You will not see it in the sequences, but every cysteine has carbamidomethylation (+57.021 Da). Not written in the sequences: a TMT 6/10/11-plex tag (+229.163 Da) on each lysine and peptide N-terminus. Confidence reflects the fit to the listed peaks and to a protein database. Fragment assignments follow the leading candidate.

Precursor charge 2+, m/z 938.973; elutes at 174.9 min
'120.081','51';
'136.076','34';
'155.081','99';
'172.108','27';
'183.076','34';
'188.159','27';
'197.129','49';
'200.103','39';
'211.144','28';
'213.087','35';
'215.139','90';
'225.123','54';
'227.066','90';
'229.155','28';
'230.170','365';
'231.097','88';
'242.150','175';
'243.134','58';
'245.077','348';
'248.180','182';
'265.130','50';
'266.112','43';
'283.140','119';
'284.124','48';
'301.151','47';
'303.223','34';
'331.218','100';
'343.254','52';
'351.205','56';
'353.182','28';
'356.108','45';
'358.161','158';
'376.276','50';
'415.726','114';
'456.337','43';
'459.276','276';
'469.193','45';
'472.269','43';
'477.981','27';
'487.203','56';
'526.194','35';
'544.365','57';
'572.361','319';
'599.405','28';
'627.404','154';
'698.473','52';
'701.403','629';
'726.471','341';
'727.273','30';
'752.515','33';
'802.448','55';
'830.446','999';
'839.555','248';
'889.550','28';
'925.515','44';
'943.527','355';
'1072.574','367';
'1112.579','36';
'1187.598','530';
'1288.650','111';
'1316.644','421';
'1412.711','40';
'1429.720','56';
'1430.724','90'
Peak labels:
ion	m/z
b1 +T	331.218
b2 +Q	459.276
b3 +L	572.361
b4 +E	701.403
b5 +E	830.446
b6 +L	943.527
b7 +E	1072.574
b8 +D	1187.598
b9 +E	1316.644
b10 +L	1429.720
y2-H2O	231.097
b6-H2O	925.515
b10-NH3	1412.711
a1	303.223
a3	544.365
a5	802.448
a9	1288.650
int. QA-CO	172.108
int. QA	200.103
int. LE-CO	215.139
int. LE-H2O	225.123
int. ED-H2O	227.066
int. QL	242.150
int. LE	243.134
int. ED	245.077
int. QAT-H2O	283.140
int. QAT	301.151
int. LED	358.161
int. ELED	487.203
tag ion	230.170
b10 13C	1430.724
Sequence: TQLEELEDELQATE
Match confidence: strong
Modifications: only the fixed ones | Intensity explained: 74% | Backbone bonds with an ion: 10 of 13 | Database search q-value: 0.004 | Specificity: one end was not made by the enzyme | Order not shown by the fragments: Q11-E14

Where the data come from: Sample source (organism): Homo sapiens. The proteins had been digested by trypsin. The mass spectrometer used was Q Exactive, with HCD as the fragmentation method.